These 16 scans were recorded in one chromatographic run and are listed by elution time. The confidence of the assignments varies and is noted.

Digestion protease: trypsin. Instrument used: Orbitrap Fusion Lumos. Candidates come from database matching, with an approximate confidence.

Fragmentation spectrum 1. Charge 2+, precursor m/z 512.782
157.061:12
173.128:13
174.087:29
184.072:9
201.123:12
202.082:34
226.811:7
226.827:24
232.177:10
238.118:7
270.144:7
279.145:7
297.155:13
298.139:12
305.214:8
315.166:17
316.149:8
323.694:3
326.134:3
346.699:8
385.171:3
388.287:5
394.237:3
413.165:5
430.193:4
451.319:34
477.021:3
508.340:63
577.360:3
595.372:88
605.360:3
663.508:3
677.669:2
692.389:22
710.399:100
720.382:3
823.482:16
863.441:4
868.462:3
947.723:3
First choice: NSLDSGK[TMTpro]
Confidence in the match: firm, 99%
Chemical formula: C36[13C]7H74N10[15N]2O16; Calculated mass: 1023.5521 Da; Explained intensity: 81%; Neutral mass: 1023.549 Da
Peak identities: 451.319 -> y1, 508.340 -> y2, 595.372 -> y3, 710.399 -> y4, 823.482 -> y5, 202.082 -> b2, 315.166 -> b3, 430.193 -> b4, 577.360 -> y3-H2O, 692.389 -> y4-H2O, 346.699 -> y4-H2O++, 184.072 -> b2-H2O, 297.155 -> b3-H2O, 298.139 -> b3-NH3, 413.165 -> b4-NH3, 174.087 -> a2, 173.128 -> int SL-CO, 201.123 -> int SL, 316.149 -> int SLD, 305.214 -> tag ion

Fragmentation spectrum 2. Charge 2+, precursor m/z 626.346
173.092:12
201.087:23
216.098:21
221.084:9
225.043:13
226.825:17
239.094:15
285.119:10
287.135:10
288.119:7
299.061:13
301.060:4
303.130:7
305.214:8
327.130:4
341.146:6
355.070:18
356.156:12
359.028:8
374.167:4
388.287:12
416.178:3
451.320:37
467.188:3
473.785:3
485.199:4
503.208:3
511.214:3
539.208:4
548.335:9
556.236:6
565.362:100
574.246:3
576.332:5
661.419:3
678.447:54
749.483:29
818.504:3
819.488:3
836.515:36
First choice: AESQSAINK[TMTpro]
Confidence in the match: firm, 99%
Chemical formula: C46[13C]7H91N13[15N]2O19; Calculated mass: 1250.6791 Da; Explained intensity: 73%; Species: Bdellovibrio bacteriovorus; Neutral mass: 1250.677 Da
Peak identities: 451.320 -> y1, 565.362 -> y2, 678.447 -> y3, 749.483 -> y4, 836.515 -> y5, 201.087 -> b2, 288.119 -> b3, 416.178 -> b4, 503.208 -> b5, 574.246 -> b6, 548.335 -> y2-NH3, 661.419 -> y3-NH3, 818.504 -> y5-H2O, 819.488 -> y5-NH3, 473.785 -> y6-H2O++, 485.199 -> b5-H2O, 556.236 -> b6-H2O, 173.092 -> a2, 216.098 -> int SQ, 285.119 -> int SQS-H2O, 287.135 -> int QSA, 303.130 -> int SQS, 374.167 -> int SQSA, 305.214 -> tag ion

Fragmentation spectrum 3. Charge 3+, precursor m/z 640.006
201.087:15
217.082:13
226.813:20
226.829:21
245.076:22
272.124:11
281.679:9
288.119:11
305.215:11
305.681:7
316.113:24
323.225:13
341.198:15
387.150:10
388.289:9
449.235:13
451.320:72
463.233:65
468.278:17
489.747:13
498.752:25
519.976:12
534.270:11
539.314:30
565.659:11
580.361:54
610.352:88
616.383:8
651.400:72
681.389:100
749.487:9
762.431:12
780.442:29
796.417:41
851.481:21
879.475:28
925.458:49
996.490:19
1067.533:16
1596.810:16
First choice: [TMTpro]-YAAAN[Deamidated]EAAAEAEK[TMTpro]
Confidence in the match: firm, 99%
Chemical formula: C71[13C]14H134N16[15N]4O29; Calculated mass: 1916.9977 Da; Explained intensity: 71%; Species: Bdellovibrio bacteriovorus; Neutral mass: 1916.996 Da
Peak identities: 451.320 -> y1, 580.361 -> y2, 651.400 -> y3, 780.442 -> y4, 851.481 -> y5, 468.278 -> b1, 539.314 -> b2, 610.352 -> b3, 681.389 -> b4, 796.417 -> b5, 925.458 -> b6, 996.490 -> b7, 1067.533 -> b8, 281.679 -> y2-H2O++, 762.431 -> y4-H2O, 201.087 -> int EA, 217.082 -> int N[Deamidated]E-CO, 245.076 -> int N[Deamidated]E, 272.124 -> int EAA, 316.113 -> int AN[Deamidated]E, 387.150 -> int AAN[Deamidated]E, 305.215 -> tag ion

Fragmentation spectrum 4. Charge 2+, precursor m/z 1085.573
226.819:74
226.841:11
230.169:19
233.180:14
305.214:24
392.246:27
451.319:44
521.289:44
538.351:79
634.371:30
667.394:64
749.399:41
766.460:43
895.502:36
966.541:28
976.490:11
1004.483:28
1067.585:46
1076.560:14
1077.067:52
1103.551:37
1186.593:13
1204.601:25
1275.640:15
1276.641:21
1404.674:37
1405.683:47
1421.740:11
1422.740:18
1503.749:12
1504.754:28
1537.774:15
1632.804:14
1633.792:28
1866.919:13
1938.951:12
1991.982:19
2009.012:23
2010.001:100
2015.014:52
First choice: [TMTpro]-SELDN[Ammonia-loss]GTVTAEVESK[TMTpro]
Confidence in the match: fair, 70%
Neutral mass: 2169.131 Da
Peak identities: 451.319 -> y1, 538.351 -> y2, 667.394 -> y3, 766.460 -> y4, 895.502 -> y5, 966.541 -> y6, 1067.585 -> y7, 1421.740 -> y11, 392.246 -> b1, 521.289 -> b2, 634.371 -> b3, 749.399 -> b4, 1004.483 -> b7, 1103.551 -> b8, 1204.601 -> b9, 1275.640 -> b10, 1404.674 -> b11, 1503.749 -> b12, 1632.804 -> b13, 1186.593 -> b9-H2O, 976.490 -> a7, 1076.560 -> precursor-H2O++, 1077.067 -> precursor-NH3++, 305.214 -> tag ion, 1276.641 -> b10 isotope, 1405.683 -> b11 isotope, 1422.740 -> y11 isotope

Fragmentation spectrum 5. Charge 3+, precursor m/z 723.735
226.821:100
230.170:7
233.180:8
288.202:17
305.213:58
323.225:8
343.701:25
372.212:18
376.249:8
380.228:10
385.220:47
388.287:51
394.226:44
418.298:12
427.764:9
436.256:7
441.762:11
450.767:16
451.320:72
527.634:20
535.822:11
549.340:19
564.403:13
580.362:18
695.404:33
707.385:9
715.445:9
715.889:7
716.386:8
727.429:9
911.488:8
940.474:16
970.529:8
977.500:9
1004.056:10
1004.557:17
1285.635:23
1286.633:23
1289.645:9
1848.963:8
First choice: [TMTpro]-MIHTLLGEENFQ[Deamidated]K[TMTpro]
Confidence in the match: firm, 99%
Chemical formula: C85[13C]14H159N19[15N]4O28S; Calculated mass: 2168.1797 Da; Explained intensity: 43%; Neutral mass: 2168.183 Da
Peak identities: 451.320 -> y1, 580.362 -> y2, 727.429 -> y3, 970.529 -> y5, 436.256 -> b1, 549.340 -> b2, 343.701 -> b3++, 394.226 -> b4++, 450.767 -> b5++, 535.822 -> b7++, 385.220 -> b4-H2O++, 441.762 -> b5-H2O++, 305.213 -> tag ion

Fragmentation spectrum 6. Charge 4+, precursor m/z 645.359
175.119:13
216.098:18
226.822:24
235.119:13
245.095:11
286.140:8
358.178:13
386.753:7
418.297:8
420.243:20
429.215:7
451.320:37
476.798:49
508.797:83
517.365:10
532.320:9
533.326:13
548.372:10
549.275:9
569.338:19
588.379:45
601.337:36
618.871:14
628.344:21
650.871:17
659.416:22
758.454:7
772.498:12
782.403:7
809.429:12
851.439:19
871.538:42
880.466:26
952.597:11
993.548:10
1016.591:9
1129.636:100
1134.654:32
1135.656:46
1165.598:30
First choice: TNVPHIFAIGDIVGQPM[Oxidation]LAHK[TMTpro]
Confidence in the match: good, 90%
Alternatives: TNVPHIFAIGDIVGQP[Oxidation]MLAHK[TMTpro] (speculative, 10%)
Chemical formula: C111[13C]7H189N29[15N]2O31S; Calculated mass: 2577.4062 Da; Explained intensity: 56%; Neutral mass: 2577.407 Da
Peak identities, taking the likeliest candidate: 451.320 -> y1, 588.379 -> y2, 659.416 -> y3, 772.498 -> y4, 386.753 -> y4++, 1016.591 -> y6, 508.797 -> y6++, 601.337 -> y8++, 650.871 -> y9++, 216.098 -> b2, 549.275 -> b5, 809.429 -> b7, 880.466 -> b8, 993.548 -> b9, 1165.598 -> b11, 476.798 -> y6-CH4SO++, 569.338 -> y8-CH4SO++, 618.871 -> y9-CH4SO++, 235.119 -> int PH, 245.095 -> int PM[Oxidation], 286.140 -> int IGD, 358.178 -> int PM[Oxidation]L, 429.215 -> int PM[Oxidation]LA

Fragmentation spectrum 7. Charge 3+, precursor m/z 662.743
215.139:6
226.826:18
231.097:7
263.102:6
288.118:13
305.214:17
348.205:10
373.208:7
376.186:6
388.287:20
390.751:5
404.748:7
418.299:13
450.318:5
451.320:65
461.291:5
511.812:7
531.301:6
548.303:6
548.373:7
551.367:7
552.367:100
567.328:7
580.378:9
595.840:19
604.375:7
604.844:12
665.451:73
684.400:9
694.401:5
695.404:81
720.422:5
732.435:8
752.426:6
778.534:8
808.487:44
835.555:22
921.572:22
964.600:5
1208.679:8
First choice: K[TMTpro]FDILTEGIITK[TMTpro]
Confidence in the match: good, 95%
Chemical formula: C80[13C]14H158N16[15N]4O25; Calculated mass: 1985.2058 Da; Explained intensity: 81%; Species: Bdellovibrio bacteriovorus; Neutral mass: 1985.207 Da
Peak identities: 451.320 -> y1, 552.367 -> y2, 665.451 -> y3, 778.534 -> y4, 835.555 -> y5, 964.600 -> y6, 580.378 -> b2, 695.404 -> b3, 348.205 -> b3++, 808.487 -> b4, 404.748 -> b4++, 921.572 -> b5, 461.291 -> b5++, 511.812 -> b6++, 1208.679 -> b8, 604.844 -> b8++, 567.328 -> b7-H2O++, 595.840 -> b8-H2O++, 215.139 -> int LT, 231.097 -> int TE, 263.102 -> int FD, 288.118 -> int TEG, 376.186 -> int FDI, 305.214 -> tag ion

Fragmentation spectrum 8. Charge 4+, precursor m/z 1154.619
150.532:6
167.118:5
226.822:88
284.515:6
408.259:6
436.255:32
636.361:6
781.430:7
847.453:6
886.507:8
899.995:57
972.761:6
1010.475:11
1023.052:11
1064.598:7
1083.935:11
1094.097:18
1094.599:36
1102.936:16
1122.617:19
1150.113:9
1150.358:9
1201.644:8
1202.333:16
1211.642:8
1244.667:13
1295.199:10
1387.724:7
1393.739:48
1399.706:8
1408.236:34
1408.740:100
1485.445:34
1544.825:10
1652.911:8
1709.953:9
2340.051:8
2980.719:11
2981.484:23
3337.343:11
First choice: [TMTpro]-MPSSTSDSVLGK[TMTpro]PMVSVDAAPAIAMPPRPYVPPVQQQR with an M+2 precursor
Confidence in the match: tentative, 60%
Neutral mass: 4614.447 Da (M+2 peak)
Peak identities: 1211.642 -> y10, 781.430 -> y13++, 1023.052 -> y18++, 1094.097 -> y20++, 1244.667 -> y23++, 1408.236 -> y26++, 1652.911 -> y28++, 436.255 -> b1, 1010.475 -> b7, 899.995 -> b12++, 1544.825 -> y13-NH3, 1399.706 -> y26-NH3++, 408.259 -> a1, 1094.599 -> y20++ isotope, 1408.740 -> y26++ isotope

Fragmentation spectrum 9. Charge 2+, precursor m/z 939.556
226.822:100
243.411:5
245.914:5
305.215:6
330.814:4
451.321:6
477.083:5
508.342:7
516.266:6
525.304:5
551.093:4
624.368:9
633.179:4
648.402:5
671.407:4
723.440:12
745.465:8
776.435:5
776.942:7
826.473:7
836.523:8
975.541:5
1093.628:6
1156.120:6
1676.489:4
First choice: [TMTpro]-GYVVLAADIYGK[TMTpro] with an M+1 precursor
Confidence in the match: firm, 99%
Chemical formula: C76[13C]14H143N15[15N]4O23; Calculated mass: 1876.0955 Da; Explained intensity: 26%; Species: Bdellovibrio bacteriovorus; Neutral mass: 1877.097 Da (M+1 peak)
Peak identities: 451.321 -> y1, 508.342 -> y2, 671.407 -> y3, 525.304 -> b2, 624.368 -> b3, 723.440 -> b4, 836.523 -> b5, 1093.628 -> b8, 305.215 -> tag ion

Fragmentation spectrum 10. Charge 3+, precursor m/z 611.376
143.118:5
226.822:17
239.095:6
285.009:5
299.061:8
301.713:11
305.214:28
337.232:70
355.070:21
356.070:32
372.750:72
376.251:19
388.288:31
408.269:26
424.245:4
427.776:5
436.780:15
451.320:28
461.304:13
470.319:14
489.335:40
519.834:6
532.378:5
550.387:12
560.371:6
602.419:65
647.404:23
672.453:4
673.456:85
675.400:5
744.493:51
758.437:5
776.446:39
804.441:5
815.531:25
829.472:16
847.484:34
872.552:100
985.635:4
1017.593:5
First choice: [TMTpro]-AILAAAGIAED[Dehydrated]VK[TMTpro]
Confidence in the match: good, 85%
Chemical formula: C71[13C]14H144N16[15N]4O23; Calculated mass: 1831.1064 Da; Explained intensity: 61%; Neutral mass: 1831.106 Da
Peak identities: 451.320 -> y1, 550.387 -> y2, 647.404 -> y3, 776.446 -> y4, 847.484 -> y5, 424.245 -> y5++, 1017.593 -> y7, 376.251 -> b1, 489.335 -> b2, 602.419 -> b3, 673.456 -> b4, 744.493 -> b5, 815.531 -> b6, 872.552 -> b7, 985.635 -> b8, 532.378 -> y2-H2O, 758.437 -> y4-H2O, 829.472 -> y5-H2O, 305.214 -> tag ion

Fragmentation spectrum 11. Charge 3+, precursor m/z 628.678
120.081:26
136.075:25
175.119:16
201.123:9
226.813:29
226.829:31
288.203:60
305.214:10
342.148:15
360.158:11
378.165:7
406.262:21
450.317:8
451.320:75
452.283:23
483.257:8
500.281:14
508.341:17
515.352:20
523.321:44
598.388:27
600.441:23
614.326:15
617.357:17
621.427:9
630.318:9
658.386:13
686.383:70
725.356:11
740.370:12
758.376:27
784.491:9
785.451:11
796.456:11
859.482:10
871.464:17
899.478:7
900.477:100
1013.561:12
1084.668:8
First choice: no reliable match
Neutral mass: 1883.012 Da

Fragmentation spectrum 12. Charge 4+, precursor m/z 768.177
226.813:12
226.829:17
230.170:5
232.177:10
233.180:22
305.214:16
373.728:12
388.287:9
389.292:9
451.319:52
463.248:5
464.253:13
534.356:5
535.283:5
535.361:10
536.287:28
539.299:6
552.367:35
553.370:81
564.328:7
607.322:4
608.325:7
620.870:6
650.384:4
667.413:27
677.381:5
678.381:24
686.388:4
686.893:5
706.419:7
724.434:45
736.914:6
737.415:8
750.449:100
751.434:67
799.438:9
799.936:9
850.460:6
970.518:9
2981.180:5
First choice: [TMTpro]-RLGDLPGNLMTPTILADSAVEGAK[TMTpro] plus a sodium ion in place of a proton (+21.982 Da), site not determined
Confidence in the match: tentative, 40%
Neutral mass: 3068.679 Da
Peak identities: 451.319 -> y1, 799.438 -> y13++, 373.728 -> b4++, 564.328 -> b8++, 620.870 -> b9++, 686.388 -> b10++, 736.914 -> b11++, 970.518 -> y7-NH3, 677.381 -> b10-H2O++, 305.214 -> tag ion, 686.893 -> b10++ isotope, 737.415 -> b11++ isotope, 799.936 -> y13++ isotope

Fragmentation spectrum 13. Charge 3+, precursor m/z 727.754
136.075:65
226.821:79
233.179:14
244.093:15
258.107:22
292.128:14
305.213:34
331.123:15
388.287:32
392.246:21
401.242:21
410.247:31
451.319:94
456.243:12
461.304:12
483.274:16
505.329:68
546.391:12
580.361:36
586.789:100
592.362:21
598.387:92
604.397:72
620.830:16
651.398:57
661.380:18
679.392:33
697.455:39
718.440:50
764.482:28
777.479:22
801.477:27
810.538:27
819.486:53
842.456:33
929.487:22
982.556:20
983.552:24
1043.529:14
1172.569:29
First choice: [TMTpro]-SLSSYSNEVVLVFK[TMTpro] with an M+1 precursor
Confidence in the match: firm, 99%
Chemical formula: C88[13C]14H164N18[15N]4O29; Calculated mass: 2179.2386 Da; Explained intensity: 49%; Neutral mass: 2180.240 Da (M+1 peak)
Peak identities: 451.319 -> y1, 598.387 -> y2, 697.455 -> y3, 810.538 -> y4, 392.246 -> b1, 505.329 -> b2, 592.362 -> b3, 679.392 -> b4, 842.456 -> b5, 929.487 -> b6, 1043.529 -> b7, 1172.569 -> b8, 661.380 -> b4-H2O, 651.398 -> a4, 244.093 -> int NE, 331.123 -> int SNE, 136.075 -> Imm-Y, 305.213 -> tag ion

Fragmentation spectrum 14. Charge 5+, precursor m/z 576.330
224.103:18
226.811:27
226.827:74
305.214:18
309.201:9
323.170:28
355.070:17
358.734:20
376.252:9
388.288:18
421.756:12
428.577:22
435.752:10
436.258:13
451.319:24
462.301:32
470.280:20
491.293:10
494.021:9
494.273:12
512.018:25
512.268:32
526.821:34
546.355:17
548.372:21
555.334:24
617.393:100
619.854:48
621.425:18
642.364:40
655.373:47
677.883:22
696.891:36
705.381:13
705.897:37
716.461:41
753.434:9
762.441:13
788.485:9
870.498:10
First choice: [TMTpro]-WK[TMTpro]EGEATLAPSLDLVGK[TMTpro]I with a calcium ion in place of two protons (+37.947 Da) (unlocalised)
Confidence in the match: good, 90%
Neutral mass: 2876.614 Da
Peak identities: 621.425 -> y3, 642.364 -> y9++, 677.883 -> y10++, 491.293 -> b1, 462.301 -> b2++, 526.821 -> b3++, 555.334 -> b4++, 619.854 -> b5++, 655.373 -> b6++, 705.897 -> b7++, 762.441 -> b8++, 696.891 -> b7-H2O++, 753.434 -> b8-H2O++, 305.214 -> tag ion

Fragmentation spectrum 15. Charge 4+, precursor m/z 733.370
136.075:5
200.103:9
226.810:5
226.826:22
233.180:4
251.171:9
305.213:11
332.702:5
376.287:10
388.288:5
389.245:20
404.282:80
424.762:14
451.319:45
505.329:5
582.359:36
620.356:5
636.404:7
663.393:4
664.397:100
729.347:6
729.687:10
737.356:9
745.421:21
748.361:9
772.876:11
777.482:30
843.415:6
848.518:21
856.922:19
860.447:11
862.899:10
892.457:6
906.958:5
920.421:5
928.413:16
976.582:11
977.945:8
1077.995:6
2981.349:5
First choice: [TMTpro]-VPYIAQVMNDAPAVASTDYMK[TMTpro] with a calcium ion in place of two protons (+37.947 Da) (unlocalised)
Confidence in the match: good, 90%
Neutral mass: 2929.451 Da
Peak identities: 451.319 -> y1, 582.359 -> y2, 745.421 -> y3, 860.447 -> y4, 862.899 -> y13++, 928.413 -> y14++, 977.945 -> y15++, 404.282 -> b1, 664.397 -> b3, 777.482 -> b4, 848.518 -> b5, 976.582 -> b6, 843.415 -> y4-NH3, 376.287 -> a1, 636.404 -> a3, 200.103 -> int AQ, 136.075 -> Imm-Y, 305.213 -> tag ion

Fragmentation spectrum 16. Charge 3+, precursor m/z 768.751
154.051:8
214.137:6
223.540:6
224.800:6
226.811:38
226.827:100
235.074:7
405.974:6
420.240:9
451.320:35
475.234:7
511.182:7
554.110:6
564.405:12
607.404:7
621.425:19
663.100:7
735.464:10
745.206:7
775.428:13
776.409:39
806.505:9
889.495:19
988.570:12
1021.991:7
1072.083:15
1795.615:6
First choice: [TMTpro]-N[Deamidated]AIGDIVSM[Oxidation]FEANGLK[TMTpro]
Confidence in the match: firm, 98%
Chemical formula: C89[13C]14H168N20[15N]4O32S; Calculated mass: 2303.2328 Da; Explained intensity: 40%; Species: Bdellovibrio bacteriovorus; Neutral mass: 2303.231 Da
Peak identities: 451.320 -> y1, 564.405 -> y2, 621.425 -> y3, 735.464 -> y4, 806.505 -> y5, 420.240 -> b1, 776.409 -> b5, 889.495 -> b6, 988.570 -> b7, 511.182 -> int SM[Oxidation]FE